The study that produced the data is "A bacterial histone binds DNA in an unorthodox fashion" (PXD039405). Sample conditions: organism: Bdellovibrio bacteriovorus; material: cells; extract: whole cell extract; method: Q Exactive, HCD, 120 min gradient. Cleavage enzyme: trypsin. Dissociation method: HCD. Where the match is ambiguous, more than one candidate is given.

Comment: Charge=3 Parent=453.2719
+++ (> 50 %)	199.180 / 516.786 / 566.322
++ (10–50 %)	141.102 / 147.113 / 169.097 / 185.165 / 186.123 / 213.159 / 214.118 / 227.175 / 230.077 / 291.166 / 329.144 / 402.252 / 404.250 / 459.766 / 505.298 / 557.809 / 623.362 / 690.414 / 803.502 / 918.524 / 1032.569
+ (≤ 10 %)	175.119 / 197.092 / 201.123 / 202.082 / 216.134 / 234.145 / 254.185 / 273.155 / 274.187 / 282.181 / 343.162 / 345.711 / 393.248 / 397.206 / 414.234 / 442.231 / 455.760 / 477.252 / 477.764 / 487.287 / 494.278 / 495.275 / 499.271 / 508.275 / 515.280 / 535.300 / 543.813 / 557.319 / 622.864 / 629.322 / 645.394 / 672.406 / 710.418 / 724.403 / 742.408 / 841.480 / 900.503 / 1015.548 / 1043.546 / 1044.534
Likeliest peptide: LLVNDLK(+57.02)TLGSK (90%)
Error: -2.8 ppm
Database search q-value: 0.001
Protein's organism: Bdellovibrio bacteriovorus
Observed mass: 1356.794 Da
Residues the ladder does not order: none
Interpreted peaks:
y1+ 147.11
int LV-CO 185.17
int VN-CO 186.12
a2+ 199.18
int ND-CO 202.08
int LV 213.16
int VN 214.12
y2-H2O+ 216.13
b2+ 227.18
int ND 230.08
y2+ 234.15
y3-H2O+ 273.16
y3+ 291.17
int VND 329.14
int NDL 343.16
y6++ 345.71
y7-H2O++ 393.25
y7++ 402.25
y4+ 404.25
int DLK(+57.02) 414.23
int LVND 442.23
y8++ 459.77
y5-H2O+ 487.29
y5+ 505.30
y9-NH3++ 508.28
int DLK(+57.02)T 515.28
y9++ 516.79
y10-H2O++ 557.32
y10-NH3++ 557.81
y10++ 566.32
y11++ 622.86
y11++ isotope 623.36
y6-H2O+ 672.41
y6+ 690.41
y7+ 803.50
y8+ 918.52
y9-NH3+ 1015.55
y9+ 1032.57